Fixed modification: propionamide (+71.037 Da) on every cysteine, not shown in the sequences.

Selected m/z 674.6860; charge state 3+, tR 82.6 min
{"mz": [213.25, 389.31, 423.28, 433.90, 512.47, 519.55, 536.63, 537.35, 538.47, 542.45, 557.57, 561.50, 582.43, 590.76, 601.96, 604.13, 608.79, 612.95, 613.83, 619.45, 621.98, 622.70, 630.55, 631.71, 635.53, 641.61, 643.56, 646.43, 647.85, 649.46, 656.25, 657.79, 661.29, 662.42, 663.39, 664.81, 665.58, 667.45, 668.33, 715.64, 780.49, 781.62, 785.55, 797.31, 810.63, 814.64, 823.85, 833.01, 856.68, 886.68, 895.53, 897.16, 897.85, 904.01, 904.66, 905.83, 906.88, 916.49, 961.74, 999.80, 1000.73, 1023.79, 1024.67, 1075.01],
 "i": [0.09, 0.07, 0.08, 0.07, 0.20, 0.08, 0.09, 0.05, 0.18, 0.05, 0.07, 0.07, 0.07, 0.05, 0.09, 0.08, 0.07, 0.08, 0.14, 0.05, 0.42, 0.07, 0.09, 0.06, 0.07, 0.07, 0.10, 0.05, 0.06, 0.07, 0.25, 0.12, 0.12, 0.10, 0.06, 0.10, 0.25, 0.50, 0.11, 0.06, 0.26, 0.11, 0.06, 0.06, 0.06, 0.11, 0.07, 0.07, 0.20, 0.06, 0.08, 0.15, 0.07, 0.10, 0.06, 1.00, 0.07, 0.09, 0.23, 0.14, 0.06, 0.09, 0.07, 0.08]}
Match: LVVEKDTTINEIEDTFR 99%
Modifications: none
Error: +2.2 ppm
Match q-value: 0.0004
Source protein: V-type proton ATPase subunit F (ATP6V1F, Q16864)
Protein positions: 37-53
Stretches of unproven order: L1-V2, V3-T7, T15-R17
Labelled peaks: 905.83 [y15++], 667.45 [y5], 621.98 [b11++], 780.49 [y6], 512.47 [y8++], 538.47 [y4], 999.80 [b9], 668.33 [y5 iso1], 781.62 [y6 iso1], 213.25 [b2], 423.28 [y3], 612.95 [b11-H2O++], 649.46 [y5-H2O], 557.57 [b10++], 785.55 [b7], 1000.73 [b9 iso1], 886.68 [b8], 619.45 [y10++]

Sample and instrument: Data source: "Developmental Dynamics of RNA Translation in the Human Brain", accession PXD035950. Species of origin: Homo sapiens. The sample: material: neurons. Protease: trypsin. Note that the data were acquired on LTQ Orbitrap Velos with CID fragmentation. Expect fragment mass errors of up to 0.5 m/z.